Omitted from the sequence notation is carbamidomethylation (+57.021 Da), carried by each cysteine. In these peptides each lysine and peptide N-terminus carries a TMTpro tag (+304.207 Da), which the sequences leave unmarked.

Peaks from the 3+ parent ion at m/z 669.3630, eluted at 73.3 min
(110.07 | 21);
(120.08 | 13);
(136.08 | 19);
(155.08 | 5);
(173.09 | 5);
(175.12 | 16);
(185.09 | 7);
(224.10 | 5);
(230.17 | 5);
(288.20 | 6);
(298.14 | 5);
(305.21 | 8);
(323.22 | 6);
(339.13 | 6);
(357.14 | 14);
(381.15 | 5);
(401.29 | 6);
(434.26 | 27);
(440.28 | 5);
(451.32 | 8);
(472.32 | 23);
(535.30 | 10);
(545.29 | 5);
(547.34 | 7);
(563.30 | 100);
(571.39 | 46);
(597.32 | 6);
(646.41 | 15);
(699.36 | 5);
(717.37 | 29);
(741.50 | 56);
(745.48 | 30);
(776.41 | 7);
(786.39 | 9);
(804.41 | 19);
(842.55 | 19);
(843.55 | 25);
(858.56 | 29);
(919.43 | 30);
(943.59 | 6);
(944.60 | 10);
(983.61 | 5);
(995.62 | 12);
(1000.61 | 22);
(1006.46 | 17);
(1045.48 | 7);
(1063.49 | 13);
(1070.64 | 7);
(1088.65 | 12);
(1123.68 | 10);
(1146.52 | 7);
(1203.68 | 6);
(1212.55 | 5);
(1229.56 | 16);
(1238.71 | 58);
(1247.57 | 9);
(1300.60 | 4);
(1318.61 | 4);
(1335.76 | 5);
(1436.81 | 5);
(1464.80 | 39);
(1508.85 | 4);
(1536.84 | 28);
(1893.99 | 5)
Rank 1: EEPGSDSGTTAVVALIR
How sure: 99%
Alternative assignments: nothing close
Mods: only the fixed ones
Formula: C79[13C]7H145N21[15N]2O31
Calculated monoisotopic mass: 2005.0652 Da
Error: +1.0 ppm
Matched intensity: 54%
Cleavages seen: 14 of 16
From protein: Protein phosphatase 1G (Ppm1g, F1LNI5)
Observed mass: 2005.067 Da
Interpreted peaks: 175.12 -> y1 +R; 288.20 -> y2 +I; 401.29 -> y3 +L; 472.32 -> y4 +A; 571.39 -> y5 +V; 741.50 -> y7 +AV; 842.55 -> y8 +T; 943.59 -> y9 +T; 1000.61 -> y10 +G; 434.26 -> b1 +E; 563.30 -> b2 +E; 717.37 -> b4 +PG; 804.41 -> b5 +S; 919.43 -> b6 +D; 1006.46 -> b7 +S; 1063.49 -> b8 +G; 545.29 -> b2-H2O; 699.36 -> b4-H2O; 786.39 -> b5-H2O; 1045.48 -> b8-H2O; 1146.52 -> b9-H2O; 1247.57 -> b10-H2O; 1318.61 -> b11-H2O; 535.30 -> a2; 776.41 -> a5; 155.08 -> internal PG; 173.09 -> internal TA; 357.14 -> internal PGSD; 305.21 -> whole tag

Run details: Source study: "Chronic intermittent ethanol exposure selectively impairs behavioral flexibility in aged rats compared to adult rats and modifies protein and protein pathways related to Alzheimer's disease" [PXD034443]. The origin of the sample is Rattus norvegicus. Recorded for this sample: material: hippocampus; time: young adult (8 weeks old at start); tmt mix: ethanol gavage and water gavage rats; fraction: 17. The sample was digested using trypsin. MS/MS acquired on Q Exactive HF.